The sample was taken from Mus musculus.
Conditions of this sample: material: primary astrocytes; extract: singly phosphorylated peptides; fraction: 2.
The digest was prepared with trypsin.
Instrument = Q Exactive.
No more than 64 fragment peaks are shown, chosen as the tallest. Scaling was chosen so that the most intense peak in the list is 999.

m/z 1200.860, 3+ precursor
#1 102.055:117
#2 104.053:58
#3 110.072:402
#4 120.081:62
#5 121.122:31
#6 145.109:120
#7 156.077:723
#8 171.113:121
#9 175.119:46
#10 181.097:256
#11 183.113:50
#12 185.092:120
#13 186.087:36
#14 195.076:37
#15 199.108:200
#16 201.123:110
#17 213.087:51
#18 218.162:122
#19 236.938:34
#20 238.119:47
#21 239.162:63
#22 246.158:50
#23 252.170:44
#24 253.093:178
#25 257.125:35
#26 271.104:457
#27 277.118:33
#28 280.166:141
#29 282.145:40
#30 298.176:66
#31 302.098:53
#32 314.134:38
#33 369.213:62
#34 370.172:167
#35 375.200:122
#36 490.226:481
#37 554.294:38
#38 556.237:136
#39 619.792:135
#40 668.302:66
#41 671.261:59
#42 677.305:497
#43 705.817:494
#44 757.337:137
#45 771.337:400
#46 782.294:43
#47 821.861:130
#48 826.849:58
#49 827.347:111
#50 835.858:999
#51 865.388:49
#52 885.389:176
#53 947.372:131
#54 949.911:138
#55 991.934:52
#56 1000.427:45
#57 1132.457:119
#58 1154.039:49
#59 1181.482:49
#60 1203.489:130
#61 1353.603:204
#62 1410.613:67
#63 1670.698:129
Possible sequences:
* (itraq4)-TEDSVRNYEDGMEVETTPTVAGQFEDADVDH (0.99)
Calculated monoisotopic mass: 3599.5604 Da; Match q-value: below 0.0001; Order not fixed by the main ion series: S4-E9, T17-V20, G22-Q23, F24-E25, A27-D28
What each peak is:
#1 102.055:117 imm. E
#2 104.053:58 imm. M
#3 110.072:402 imm. H
#4 120.081:62 imm. F
#5 121.122:31 unassigned
#6 145.109:120 cleaved tag
#7 156.077:723 y1
#8 171.113:121 internal VA
#9 175.119:46 unassigned
#10 181.097:256 internal TP-H2O
#11 183.113:50 internal TV-H2O
#12 185.092:120 unassigned
#13 186.087:36 internal GQ
#14 195.076:37 unassigned
#15 199.108:200 internal TP
#16 201.123:110 internal TV
#17 213.087:51 unassigned
#18 218.162:122 a1
#19 236.938:34 unassigned
#20 238.119:47 unassigned
#21 239.162:63 unassigned
#22 246.158:50 b1
#23 252.170:44 unassigned
#24 253.093:178 y2-H2O
#25 257.125:35 internal AGQ
#26 271.104:457 y2
#27 277.118:33 internal FE
#28 280.166:141 internal PTV-H2O
#29 282.145:40 unassigned
#30 298.176:66 internal PTV
#31 302.098:53 internal EDG
#32 314.134:38 unassigned
#33 369.213:62 internal PTVA
#34 370.172:167 y3
#35 375.200:122 b2
#36 490.226:481 b3
#37 554.294:38 internal PTVAGQ
#38 556.237:136 y5
#39 619.792:135 b9++
#40 668.302:66 b10-H2O++
#41 671.261:59 y6
#42 677.305:497 b10++
#43 705.817:494 b11++
#44 757.337:137 unassigned
#45 771.337:400 b12++
#46 782.294:43 y7-H2O
#47 821.861:130 unassigned
#48 826.849:58 b13-H2O++
#49 827.347:111 b13-NH3++
#50 835.858:999 b13++
#51 865.388:49 unassigned
#52 885.389:176 b14++
#53 947.372:131 y8
#54 949.911:138 b15++
#55 991.934:52 unassigned
#56 1000.427:45 b16++
#57 1132.457:119 y10
#58 1154.039:49 unassigned
#59 1181.482:49 unassigned
#60 1203.489:130 y11
#61 1353.603:204 b10
#62 1410.613:67 b11
#63 1670.698:129 b13